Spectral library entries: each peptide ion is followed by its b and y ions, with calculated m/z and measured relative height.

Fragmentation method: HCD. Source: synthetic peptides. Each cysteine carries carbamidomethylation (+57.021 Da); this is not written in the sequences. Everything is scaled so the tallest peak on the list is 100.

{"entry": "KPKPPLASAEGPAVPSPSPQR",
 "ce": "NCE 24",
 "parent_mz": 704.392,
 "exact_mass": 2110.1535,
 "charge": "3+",
 "peaks": [
  {"mz": 226.15, "abundance": 2.3, "annotation": "b(2)"},
  {"mz": 292.66, "abundance": 2.1, "annotation": "y(5) 2+"},
  {"mz": 384.70, "abundance": 22.4, "annotation": "y(7) 2+"},
  {"mz": 400.23, "abundance": 0.8, "annotation": "y(3)"},
  {"mz": 434.24, "abundance": 2.6, "annotation": "y(8) 2+"},
  {"mz": 445.78, "abundance": 1.7, "annotation": "b(9) 2+"},
  {"mz": 510.30, "abundance": 4.1, "annotation": "b(10) 2+"},
  {"mz": 518.28, "abundance": 7.8, "annotation": "y(10) 2+"},
  {"mz": 538.81, "abundance": 8.2, "annotation": "b(11) 2+"},
  {"mz": 546.79, "abundance": 2.7, "annotation": "y(11) 2+"},
  {"mz": 584.32, "abundance": 8.1, "annotation": "y(5)"},
  {"mz": 587.33, "abundance": 3.6, "annotation": "b(12) 2+"},
  {"mz": 622.85, "abundance": 27.1, "annotation": "b(13) 2+"},
  {"mz": 661.44, "abundance": 0.8, "annotation": "b(6)"},
  {"mz": 671.35, "abundance": 2.8, "annotation": "y(6)"},
  {"mz": 672.39, "abundance": 98.6, "annotation": "b(14) 2+"},
  {"mz": 720.91, "abundance": 1.6, "annotation": "b(15) 2+"},
  {"mz": 732.48, "abundance": 1.8, "annotation": "b(7)"},
  {"mz": 764.43, "abundance": 1.7, "annotation": "b(16) 2+"},
  {"mz": 768.40, "abundance": 100.0, "annotation": "y(7)"},
  {"mz": 819.51, "abundance": 0.6, "annotation": "b(8)"},
  {"mz": 856.47, "abundance": 0.7, "annotation": "b(18) 2+"},
  {"mz": 867.47, "abundance": 4.1, "annotation": "y(8)"},
  {"mz": 879.46, "abundance": 0.6, "annotation": "y(18) 2+"},
  {"mz": 890.55, "abundance": 2.1, "annotation": "b(9)"},
  {"mz": 938.51, "abundance": 1.0, "annotation": "y(9)"},
  {"mz": 943.51, "abundance": 0.7, "annotation": "y(19) 2+"},
  {"mz": 1019.59, "abundance": 4.9, "annotation": "b(10)"},
  {"mz": 1035.56, "abundance": 4.0, "annotation": "y(10)"},
  {"mz": 1076.61, "abundance": 6.4, "annotation": "b(11)"},
  {"mz": 1092.58, "abundance": 4.1, "annotation": "y(11)"},
  {"mz": 1221.62, "abundance": 0.9, "annotation": "y(12)"},
  {"mz": 1244.70, "abundance": 2.4, "annotation": "b(13)"},
  {"mz": 1343.77, "abundance": 8.4, "annotation": "b(14)"}
]}

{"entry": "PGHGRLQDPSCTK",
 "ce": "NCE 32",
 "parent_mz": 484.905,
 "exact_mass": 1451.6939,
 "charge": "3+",
 "peaks": [
  {"mz": 147.11, "abundance": 41.2, "annotation": "y(1)"},
  {"mz": 155.08, "abundance": 22.7, "annotation": "b(2)"},
  {"mz": 248.16, "abundance": 16.3, "annotation": "y(2)"},
  {"mz": 373.71, "abundance": 13.2, "annotation": "b(7) 2+"},
  {"mz": 408.19, "abundance": 14.1, "annotation": "y(3)"},
  {"mz": 431.22, "abundance": 55.5, "annotation": "b(8) 2+"},
  {"mz": 523.26, "abundance": 22.0, "annotation": "b(10) 2+"},
  {"mz": 581.29, "abundance": 72.0, "annotation": "y(10) 2+"},
  {"mz": 592.28, "abundance": 100.0, "annotation": "y(5)"},
  {"mz": 649.82, "abundance": 45.3, "annotation": "y(11) 2+"},
  {"mz": 678.33, "abundance": 95.1, "annotation": "y(12) 2+"},
  {"mz": 861.43, "abundance": 14.7, "annotation": "b(8)"}
]}

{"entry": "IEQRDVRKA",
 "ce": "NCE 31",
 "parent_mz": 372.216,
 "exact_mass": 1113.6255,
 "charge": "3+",
 "peaks": [
  {"mz": 218.15, "abundance": 4.4, "annotation": "y(2)"},
  {"mz": 374.25, "abundance": 6.2, "annotation": "y(3)"},
  {"mz": 436.76, "abundance": 54.5, "annotation": "y(7) 2+"},
  {"mz": 473.32, "abundance": 46.5, "annotation": "y(4)"},
  {"mz": 501.28, "abundance": 100.0, "annotation": "y(8) 2+"},
  {"mz": 588.35, "abundance": 8.0, "annotation": "y(5)"}
]}

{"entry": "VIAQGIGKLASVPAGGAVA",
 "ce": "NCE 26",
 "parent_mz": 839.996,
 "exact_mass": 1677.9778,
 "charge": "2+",
 "peaks": [
  {"mz": 213.16, "abundance": 7.3, "annotation": "b(2)"},
  {"mz": 260.16, "abundance": 3.5, "annotation": "y(3)"},
  {"mz": 284.20, "abundance": 4.2, "annotation": "b(3)"},
  {"mz": 412.26, "abundance": 4.0, "annotation": "b(4)"},
  {"mz": 469.28, "abundance": 4.8, "annotation": "b(5)"},
  {"mz": 542.29, "abundance": 100.0, "annotation": "y(7)"},
  {"mz": 582.36, "abundance": 10.5, "annotation": "b(6)"},
  {"mz": 639.38, "abundance": 2.4, "annotation": "b(7)"},
  {"mz": 641.36, "abundance": 5.9, "annotation": "y(8)"},
  {"mz": 710.42, "abundance": 18.5, "annotation": "b(16) 2+"},
  {"mz": 728.39, "abundance": 2.4, "annotation": "y(9)"},
  {"mz": 799.43, "abundance": 2.7, "annotation": "y(10)"},
  {"mz": 880.56, "abundance": 6.0, "annotation": "b(9)"},
  {"mz": 951.60, "abundance": 10.5, "annotation": "b(10)"},
  {"mz": 1038.63, "abundance": 8.8, "annotation": "b(11)"},
  {"mz": 1097.63, "abundance": 7.7, "annotation": "y(13)"},
  {"mz": 1137.70, "abundance": 67.3, "annotation": "b(12)"},
  {"mz": 1267.74, "abundance": 4.4, "annotation": "y(15)"},
  {"mz": 1419.83, "abundance": 6.5, "annotation": "b(16)"}
]}

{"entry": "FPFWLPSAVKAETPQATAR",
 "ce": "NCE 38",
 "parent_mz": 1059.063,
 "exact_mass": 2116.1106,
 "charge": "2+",
 "peaks": [
  {"mz": 175.12, "abundance": 11.8, "annotation": "y(1)"},
  {"mz": 245.13, "abundance": 71.1, "annotation": "b(2)"},
  {"mz": 392.20, "abundance": 22.9, "annotation": "b(3)"},
  {"mz": 578.28, "abundance": 13.1, "annotation": "b(4)"},
  {"mz": 643.35, "abundance": 13.3, "annotation": "y(6)"},
  {"mz": 691.36, "abundance": 4.9, "annotation": "b(5)"},
  {"mz": 744.40, "abundance": 15.2, "annotation": "y(7)"},
  {"mz": 873.44, "abundance": 10.4, "annotation": "y(8)"},
  {"mz": 944.48, "abundance": 27.1, "annotation": "y(9)"},
  {"mz": 1072.57, "abundance": 20.8, "annotation": "y(10)"},
  {"mz": 1171.64, "abundance": 9.4, "annotation": "y(11)"},
  {"mz": 1329.71, "abundance": 11.6, "annotation": "y(13)"},
  {"mz": 1426.76, "abundance": 100.0, "annotation": "y(14)"},
  {"mz": 1539.85, "abundance": 12.1, "annotation": "y(15)"}
]}

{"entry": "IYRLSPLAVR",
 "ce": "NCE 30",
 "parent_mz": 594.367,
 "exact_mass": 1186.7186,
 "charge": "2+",
 "peaks": [
  {"mz": 175.12, "abundance": 100.0, "annotation": "y(1)"},
  {"mz": 277.15, "abundance": 4.8, "annotation": "b(2)"},
  {"mz": 433.26, "abundance": 21.3, "annotation": "b(3)"},
  {"mz": 456.29, "abundance": 15.0, "annotation": "y(8) 2+"},
  {"mz": 457.78, "abundance": 13.9, "annotation": "b(8) 2+"},
  {"mz": 537.82, "abundance": 14.1, "annotation": "y(9) 2+"},
  {"mz": 555.36, "abundance": 28.2, "annotation": "y(5)"},
  {"mz": 633.37, "abundance": 6.0, "annotation": "b(5)"},
  {"mz": 642.39, "abundance": 37.4, "annotation": "y(6)"},
  {"mz": 755.48, "abundance": 50.1, "annotation": "y(7)"},
  {"mz": 843.51, "abundance": 20.6, "annotation": "b(7)"},
  {"mz": 914.55, "abundance": 62.6, "annotation": "b(8)"},
  {"mz": 1013.61, "abundance": 46.9, "annotation": "b(9)"}
]}

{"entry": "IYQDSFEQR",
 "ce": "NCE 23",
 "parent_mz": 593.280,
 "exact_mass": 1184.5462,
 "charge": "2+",
 "peaks": [
  {"mz": 175.12, "abundance": 3.6, "annotation": "y(1)"},
  {"mz": 277.15, "abundance": 45.7, "annotation": "b(2)"},
  {"mz": 290.15, "abundance": 0.4, "annotation": "y(4) 2+"},
  {"mz": 303.18, "abundance": 8.1, "annotation": "y(2)"},
  {"mz": 333.66, "abundance": 1.2, "annotation": "y(5) 2+"},
  {"mz": 405.21, "abundance": 18.4, "annotation": "b(3)"},
  {"mz": 432.22, "abundance": 11.7, "annotation": "y(3)"},
  {"mz": 455.21, "abundance": 43.3, "annotation": "y(7) 2+"},
  {"mz": 520.24, "abundance": 7.7, "annotation": "b(4)"},
  {"mz": 536.74, "abundance": 44.2, "annotation": "y(8) 2+"},
  {"mz": 579.29, "abundance": 14.0, "annotation": "y(4)"},
  {"mz": 607.27, "abundance": 3.1, "annotation": "b(5)"},
  {"mz": 666.32, "abundance": 24.7, "annotation": "y(5)"},
  {"mz": 754.34, "abundance": 1.5, "annotation": "b(6)"},
  {"mz": 781.35, "abundance": 65.2, "annotation": "y(6)"},
  {"mz": 883.38, "abundance": 1.2, "annotation": "b(7)"},
  {"mz": 909.41, "abundance": 100.0, "annotation": "y(7)"},
  {"mz": 1011.44, "abundance": 1.0, "annotation": "b(8)"},
  {"mz": 1072.47, "abundance": 19.0, "annotation": "y(8)"}
]}

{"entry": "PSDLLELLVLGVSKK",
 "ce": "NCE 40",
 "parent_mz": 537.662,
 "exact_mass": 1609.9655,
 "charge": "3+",
 "peaks": [
  {"mz": 147.11, "abundance": 11.6, "annotation": "y(1)"},
  {"mz": 185.09, "abundance": 5.4, "annotation": "b(2)"},
  {"mz": 259.67, "abundance": 1.6, "annotation": "y(5) 2+"},
  {"mz": 275.21, "abundance": 20.5, "annotation": "y(2)"},
  {"mz": 300.12, "abundance": 43.3, "annotation": "b(3)"},
  {"mz": 316.21, "abundance": 8.4, "annotation": "y(6) 2+"},
  {"mz": 362.24, "abundance": 42.4, "annotation": "y(3)"},
  {"mz": 365.74, "abundance": 3.7, "annotation": "y(7) 2+"},
  {"mz": 413.20, "abundance": 47.2, "annotation": "b(4)"},
  {"mz": 422.29, "abundance": 2.0, "annotation": "y(8) 2+"},
  {"mz": 461.31, "abundance": 12.0, "annotation": "y(4)"},
  {"mz": 518.33, "abundance": 100.0, "annotation": "y(5)"},
  {"mz": 526.29, "abundance": 33.0, "annotation": "b(5)"},
  {"mz": 631.41, "abundance": 85.8, "annotation": "y(6)"},
  {"mz": 655.33, "abundance": 76.6, "annotation": "b(6)"},
  {"mz": 730.48, "abundance": 51.8, "annotation": "y(7)"},
  {"mz": 768.41, "abundance": 54.1, "annotation": "b(7)"},
  {"mz": 843.57, "abundance": 16.7, "annotation": "y(8)"},
  {"mz": 881.50, "abundance": 13.0, "annotation": "b(8)"},
  {"mz": 956.65, "abundance": 5.6, "annotation": "y(9)"},
  {"mz": 980.57, "abundance": 1.3, "annotation": "b(9)"},
  {"mz": 1085.69, "abundance": 3.7, "annotation": "y(10)"},
  {"mz": 1198.78, "abundance": 1.2, "annotation": "y(11)"}
]}